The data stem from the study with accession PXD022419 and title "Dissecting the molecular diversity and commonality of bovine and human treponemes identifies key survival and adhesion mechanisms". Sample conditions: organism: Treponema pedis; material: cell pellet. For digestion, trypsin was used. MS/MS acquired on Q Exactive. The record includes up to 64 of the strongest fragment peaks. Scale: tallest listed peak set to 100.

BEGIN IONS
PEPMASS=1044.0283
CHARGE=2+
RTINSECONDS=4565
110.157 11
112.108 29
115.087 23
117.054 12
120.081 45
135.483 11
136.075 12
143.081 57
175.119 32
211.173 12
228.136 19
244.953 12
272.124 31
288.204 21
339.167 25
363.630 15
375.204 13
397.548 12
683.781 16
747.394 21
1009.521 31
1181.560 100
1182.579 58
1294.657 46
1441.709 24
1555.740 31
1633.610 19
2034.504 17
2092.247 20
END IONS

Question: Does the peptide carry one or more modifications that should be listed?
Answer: No modifications to list.

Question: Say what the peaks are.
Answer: 175.119 = y1, 288.204 = y2, 747.394 = y7, 1009.521 = y9, 1181.560 = y11, 1294.657 = y12, 1441.709 = y13, 1555.740 = y14, 143.081 = b2, 272.124 = b3, 115.087 = a2, 375.204 = internal FLN, 120.081 = F immonium, 136.075 = Y immonium

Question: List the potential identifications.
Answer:
  AAEFLNFIGDVYGVSSEIR - very strong, 99%

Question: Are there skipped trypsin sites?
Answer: No.